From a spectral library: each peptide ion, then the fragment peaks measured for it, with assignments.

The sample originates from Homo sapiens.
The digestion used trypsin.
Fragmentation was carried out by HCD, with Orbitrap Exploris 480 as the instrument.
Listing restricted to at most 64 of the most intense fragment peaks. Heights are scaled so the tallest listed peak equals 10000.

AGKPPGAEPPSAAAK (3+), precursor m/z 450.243
110.071; I=2458
129.065; I=1086 = b_2
129.101; I=9600 = y_1-H2O
130.086; I=3020 = y_1-NH3
136.075; I=2666
147.112; I=4578 = y_1
159.075; I=1510 = int(SA)
175.118; I=2275
186.123; I=1251 = int(GK)
187.070; I=1065
195.112; I=578 = int(PP)
199.106; I=587
201.122; I=615 = y_2-NH3
209.092; I=679
212.138; I=668
218.149; I=865 = y_2
226.117; I=1073 = int(PGA)
237.123; I=897
238.118; I=630 = int(PSA-H2O)
244.129; I=622
251.101; I=3193
252.133; I=623 = int(PPG)
256.128; I=958 = int(PSA)
260.196; I=1986
269.160; I=793
272.656; I=1267 = y_6²⁺
276.167; I=904
289.185; I=919 = y_3
309.154; I=602
321.183; I=7441 = y_7²⁺
323.170; I=1740 = int(PPGA)
327.164; I=1849 = int(PSAA)
353.180; I=850 = int(PPSA)
354.213; I=671 = b_4
355.160; I=911 = int(PGAE)
360.224; I=709 = y_4
370.209; I=602
392.210; I=833
398.199; I=1022 = int(PSAAA)
399.715; I=664
406.245; I=1005
424.217; I=2529 = int(PPSAA)
447.254; I=1537 = y_5
452.210; I=4597 = int(PPGAE)
482.270; I=657
495.253; I=1859 = b_11²⁺
508.286; I=2268 = b_6
513.264; I=1565
536.284; I=800
537.780; I=821 = y_12-H2O²⁺
544.306; I=10000 = y_6
546.785; I=1300 = y_12²⁺
579.321; I=4802 = b_7
590.312; I=574
619.342; I=974
620.345; I=1586
623.340; I=616
637.336; I=1541
639.243; I=1403
641.358; I=9380 = y_7
665.318; I=637
690.350; I=616 = b_8-H2O
708.365; I=3123 = b_8
798.416; I=638
Est. probability: 99%

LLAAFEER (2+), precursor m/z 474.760
110.071; I=2253
112.086; I=222 = R-NH3 immonium
115.086; I=384 = int(AA-CO)
120.080; I=1923 = F immonium
129.102; I=1438
130.086; I=249
136.075; I=322
143.081; I=226 = int(AA)
143.117; I=141
147.112; I=349
157.096; I=485
157.133; I=1294 = int(LA-CO)
158.091; I=375 = y_1-NH3
175.118; I=2258 = y_1
183.148; I=287
185.128; I=404 = int(LA)
199.180; I=6333 = a_2
201.123; I=165
211.144; I=249
225.097; I=256
226.117; I=156
227.175; I=2379 = b_2
232.105; I=135
249.123; I=134 = int(FE-CO)
267.108; I=224
269.123; I=190
276.168; I=371
277.118; I=252 = int(FE)
287.133; I=387 = y_2-NH3
290.150; I=217 = int(AAF)
290.639; I=157 = y_4²⁺
298.211; I=504 = b_3
303.212; I=177
304.160; I=1511 = y_2
306.711; I=169
354.141; I=208
360.690; I=325
365.159; I=269
391.191; I=219
398.164; I=306
402.282; I=226
416.177; I=171 = y_3-NH3
419.191; I=151 = int(AAFE)
433.200; I=448 = y_3
466.302; I=147
491.198; I=158
515.365; I=138
519.274; I=204
563.244; I=236 = y_4-NH3
580.269; I=1600 = y_4
594.372; I=156
612.417; I=1005
623.315; I=145
651.308; I=2413 = y_5
654.369; I=151
655.379; I=156
656.374; I=289
704.332; I=132 = y_6-H2O
705.312; I=224 = y_6-NH3
711.486; I=315
720.370; I=151
722.344; I=10000 = y_6
835.428; I=1719 = y_7
858.558; I=406
Est. probability: 99%

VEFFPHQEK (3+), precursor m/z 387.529
110.071; I=1526 = H immonium
112.086; I=324
116.070; I=348
120.080; I=9715 = F immonium
124.075; I=4110
129.102; I=1608 = y_1-H2O
130.085; I=786 = y_1-NH3
141.101; I=518
147.112; I=1072 = y_1
158.091; I=869
175.100; I=395
175.118; I=5414
177.102; I=387
185.164; I=494
187.089; I=7229
201.103; I=1727
201.125; I=1584 = a_2
213.133; I=1181
215.084; I=1744
215.119; I=1290
217.136; I=405
231.112; I=745
234.631; I=419
235.118; I=1191
239.622; I=331
246.089; I=404
249.122; I=2431
266.121; I=475
267.149; I=1545
271.138; I=586 = y_4²⁺
271.175; I=700
277.117; I=891
288.202; I=2373
296.165; I=568
310.161; I=402
318.675; I=4084
319.664; I=1658 = y_5²⁺
327.188; I=610
329.126; I=768
348.676; I=354
354.212; I=438
357.158; I=699
363.175; I=631 = int(PHQ)
378.182; I=318
404.211; I=755 = y_3
419.242; I=2289
425.259; I=1266
468.254; I=1111
485.280; I=1879
488.197; I=1736
492.220; I=380 = int(PHQE)
499.228; I=364 = b_8-NH3²⁺
506.228; I=343
515.362; I=457
516.256; I=2694
533.284; I=10000
541.272; I=1817 = y_4
573.285; I=558
601.281; I=963
620.313; I=426 = b_5
621.299; I=350 = y_5-NH3
638.323; I=3992 = y_5
646.375; I=702
785.395; I=359 = y_6
Est. probability: 99%